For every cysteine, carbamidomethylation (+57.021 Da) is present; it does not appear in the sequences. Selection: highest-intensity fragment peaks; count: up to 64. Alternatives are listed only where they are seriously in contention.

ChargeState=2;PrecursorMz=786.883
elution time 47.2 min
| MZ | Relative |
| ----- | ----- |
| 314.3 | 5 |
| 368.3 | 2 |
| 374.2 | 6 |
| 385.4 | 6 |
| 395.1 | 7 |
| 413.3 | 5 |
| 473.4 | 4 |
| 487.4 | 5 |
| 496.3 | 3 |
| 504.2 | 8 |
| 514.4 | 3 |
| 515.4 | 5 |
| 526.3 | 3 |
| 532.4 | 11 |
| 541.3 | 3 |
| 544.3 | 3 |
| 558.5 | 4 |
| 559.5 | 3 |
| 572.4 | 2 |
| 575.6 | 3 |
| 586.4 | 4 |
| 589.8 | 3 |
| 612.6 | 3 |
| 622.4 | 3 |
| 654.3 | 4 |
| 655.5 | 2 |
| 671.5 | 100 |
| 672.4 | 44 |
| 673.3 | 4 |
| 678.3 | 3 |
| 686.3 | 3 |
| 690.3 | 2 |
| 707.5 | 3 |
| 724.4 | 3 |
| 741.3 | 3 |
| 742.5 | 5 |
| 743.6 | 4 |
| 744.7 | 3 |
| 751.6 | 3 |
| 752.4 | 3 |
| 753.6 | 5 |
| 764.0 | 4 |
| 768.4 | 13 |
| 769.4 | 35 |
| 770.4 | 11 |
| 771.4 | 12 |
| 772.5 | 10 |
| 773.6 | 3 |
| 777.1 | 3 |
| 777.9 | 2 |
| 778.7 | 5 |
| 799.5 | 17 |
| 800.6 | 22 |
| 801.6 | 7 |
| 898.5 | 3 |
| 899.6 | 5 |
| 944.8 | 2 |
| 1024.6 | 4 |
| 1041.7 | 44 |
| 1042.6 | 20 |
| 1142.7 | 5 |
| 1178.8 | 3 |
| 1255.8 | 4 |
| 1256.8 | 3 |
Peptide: CYAHPGTNIQINGK - very high
PTMs: only the fixed ones
Elemental formula: C67H105N21O21S
Share of listed intensity explained: 29%
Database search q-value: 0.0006
From protein: 5'-nucleotidase family protein (MXAN_2661, Q1D8Z3)
Measured neutral mass: 1571.751 Da
Order taken from the database: C1-A3, P5-G6, T7-Q10, N12-K14
Ions assigned:
ion	m/z
b3	395.1
y4-H2O	413.3
a4	504.2
b4	532.4
y5-H2O	541.3
b6	686.3
b7-H2O or y7-NH3	769.4
y10-NH3	1024.6
y10	1041.7
y10 isotope	1042.6
b10	1142.7
y11	1178.8
b11	1255.8
b11 isotope	1256.8

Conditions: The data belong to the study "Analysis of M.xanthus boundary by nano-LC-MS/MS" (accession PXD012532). Species sampled: Myxococcus xanthus DK 1622. The sample: strain: DK1622; material: colony cells from interaction zone; medium: CTT agar (1.5%); pairing: wild type with wild type (non-boundary); genotype: wild type. Cleavage enzyme: trypsin. Acquired on LTQ Orbitrap Velos with CID. The fragment scans are low resolution (about ±0.5 m/z).